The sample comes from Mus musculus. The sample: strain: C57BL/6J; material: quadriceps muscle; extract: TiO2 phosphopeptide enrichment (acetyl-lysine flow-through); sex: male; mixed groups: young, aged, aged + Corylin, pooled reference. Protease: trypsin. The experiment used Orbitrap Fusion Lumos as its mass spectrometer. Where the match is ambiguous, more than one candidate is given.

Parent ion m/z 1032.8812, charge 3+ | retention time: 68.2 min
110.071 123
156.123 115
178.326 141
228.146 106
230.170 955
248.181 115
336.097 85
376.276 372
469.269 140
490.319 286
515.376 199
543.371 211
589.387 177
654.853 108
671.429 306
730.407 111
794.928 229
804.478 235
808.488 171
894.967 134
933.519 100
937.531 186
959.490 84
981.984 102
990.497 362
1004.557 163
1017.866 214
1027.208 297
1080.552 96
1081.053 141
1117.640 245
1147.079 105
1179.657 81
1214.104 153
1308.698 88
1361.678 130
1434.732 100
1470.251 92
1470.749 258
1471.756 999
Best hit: [TMT6plex]-K[Lactyl]IQHELEEAEERADIAESQVNK[TMT6plex] 0.35 / [TMT6plex]-K[Lactyl]LQHELEEAEERADIAESQVNK[TMT6plex] 0.35
I/L variants: identical fragment masses.
Neutral mass: 3095.622 Da
Assigned peaks, taking the likeliest candidate: 376.276 = y1, 490.319 = y2, 589.387 = y3, 804.478 = y5, 933.519 = y6, 1004.557 = y7, 1117.640 = y8, 730.407 = y11(2+), 794.928 = y12(2+), 894.967 = y14(2+), 959.490 = y15(2+), 1080.552 = y17(2+), 543.371 = b2, 671.429 = b3, 808.488 = b4, 937.531 = b5, 469.269 = b5(2+), 1179.657 = b7, 1308.698 = b8, 654.853 = b8(2+), 990.497 = b14(2+), 1147.079 = b17(2+), 981.984 = b14-NH3(2+), 515.376 = a2, 1027.208 = precursor-NH3(3+), 228.146 = int RA, 110.071 = Imm-H, 230.170 = cleaved tag, 1081.053 = y17(2+) 13C